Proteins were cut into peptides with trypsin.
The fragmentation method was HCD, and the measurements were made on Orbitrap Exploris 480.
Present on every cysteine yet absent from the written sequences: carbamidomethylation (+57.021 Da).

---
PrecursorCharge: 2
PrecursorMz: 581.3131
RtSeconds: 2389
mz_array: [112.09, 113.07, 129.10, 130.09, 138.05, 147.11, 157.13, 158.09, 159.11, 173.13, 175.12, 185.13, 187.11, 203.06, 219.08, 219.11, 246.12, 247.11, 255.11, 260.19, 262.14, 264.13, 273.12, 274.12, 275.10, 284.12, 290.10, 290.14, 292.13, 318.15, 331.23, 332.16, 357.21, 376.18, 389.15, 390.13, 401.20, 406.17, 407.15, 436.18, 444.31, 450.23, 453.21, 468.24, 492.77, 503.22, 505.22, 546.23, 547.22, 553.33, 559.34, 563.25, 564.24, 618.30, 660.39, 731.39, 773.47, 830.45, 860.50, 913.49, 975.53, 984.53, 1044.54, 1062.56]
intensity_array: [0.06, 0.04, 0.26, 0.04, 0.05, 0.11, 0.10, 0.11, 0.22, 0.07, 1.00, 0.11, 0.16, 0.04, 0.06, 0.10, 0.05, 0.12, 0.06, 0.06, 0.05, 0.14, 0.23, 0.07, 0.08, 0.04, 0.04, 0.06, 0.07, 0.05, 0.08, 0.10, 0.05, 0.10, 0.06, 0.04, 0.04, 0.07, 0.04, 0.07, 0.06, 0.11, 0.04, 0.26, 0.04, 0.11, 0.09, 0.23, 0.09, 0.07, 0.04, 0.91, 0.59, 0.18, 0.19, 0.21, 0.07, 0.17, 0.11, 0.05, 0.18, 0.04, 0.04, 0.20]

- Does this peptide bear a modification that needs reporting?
  Yes, record oxidation on M3.

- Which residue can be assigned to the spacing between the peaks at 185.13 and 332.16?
  The observed gap, 147.03, agrees with the residue mass of methionine (M) with oxidation, 147.04.

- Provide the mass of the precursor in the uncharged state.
  1160.612 Da = 2 × (m/z − 1.00728).

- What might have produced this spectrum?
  {"IAM[Oxidation]VILENDK": "90%"}

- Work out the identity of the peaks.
  129.10 y1-H2O, 130.09 y1-NH3, 147.11 y1, 157.13 a2, 185.13 b2, 262.14 y2, 332.16 b3, 376.18 y3, 505.22 y4, 618.30 y5, 731.39 y6, 830.45 y7, 913.49 y8-CH4SO, 984.53 y9-CH4SO
Likely co-fragmented peptide: VSDSLTDLALK, 2+, precursor 581.32. Ions: 187.11 b2, 260.19 y2, 331.23 y3, 444.31 y4, 559.34 y5, 660.39 y6, 773.47 y7, 860.50 y8, 975.53 y9, 1062.56 y10